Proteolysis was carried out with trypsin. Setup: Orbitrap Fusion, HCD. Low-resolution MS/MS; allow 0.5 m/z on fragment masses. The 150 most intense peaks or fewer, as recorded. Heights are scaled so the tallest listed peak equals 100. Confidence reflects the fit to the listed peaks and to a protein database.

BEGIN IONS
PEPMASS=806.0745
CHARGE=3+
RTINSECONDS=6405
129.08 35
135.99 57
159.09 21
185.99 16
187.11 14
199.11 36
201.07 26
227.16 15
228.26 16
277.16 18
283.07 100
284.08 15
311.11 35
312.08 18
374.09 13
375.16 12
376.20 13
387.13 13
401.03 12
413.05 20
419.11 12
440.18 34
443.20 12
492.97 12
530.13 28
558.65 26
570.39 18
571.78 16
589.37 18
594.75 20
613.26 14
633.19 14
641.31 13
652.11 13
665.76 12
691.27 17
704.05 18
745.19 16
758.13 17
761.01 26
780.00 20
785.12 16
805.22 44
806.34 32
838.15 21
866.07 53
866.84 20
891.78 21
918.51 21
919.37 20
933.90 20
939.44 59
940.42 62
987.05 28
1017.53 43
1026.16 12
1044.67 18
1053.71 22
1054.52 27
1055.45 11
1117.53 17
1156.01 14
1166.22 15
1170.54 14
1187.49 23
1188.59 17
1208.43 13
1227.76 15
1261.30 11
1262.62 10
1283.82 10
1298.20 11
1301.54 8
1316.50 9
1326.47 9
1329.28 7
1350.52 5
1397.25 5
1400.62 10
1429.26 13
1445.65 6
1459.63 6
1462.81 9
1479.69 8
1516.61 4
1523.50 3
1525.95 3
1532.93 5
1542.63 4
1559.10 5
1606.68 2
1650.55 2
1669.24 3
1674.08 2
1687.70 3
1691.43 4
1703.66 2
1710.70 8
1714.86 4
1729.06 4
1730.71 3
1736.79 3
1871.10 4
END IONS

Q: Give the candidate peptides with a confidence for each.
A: YFEVFGDIEEAVVITDRQTGK (99%)

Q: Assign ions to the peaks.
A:
y1-H2O 129.08
immonium Y 135.99
a2 283.07
b2 311.11
b3 440.18
y10^2 or y15^3 558.65
y5 589.37
y11^2 594.75
b12-H2O^2 691.27
y14^2 780.00
y16^2 866.07
y8 918.51
y17^2 939.44
y9 1017.53
y19-H2O^2 1044.67
y19^2 1053.71
y13 1445.65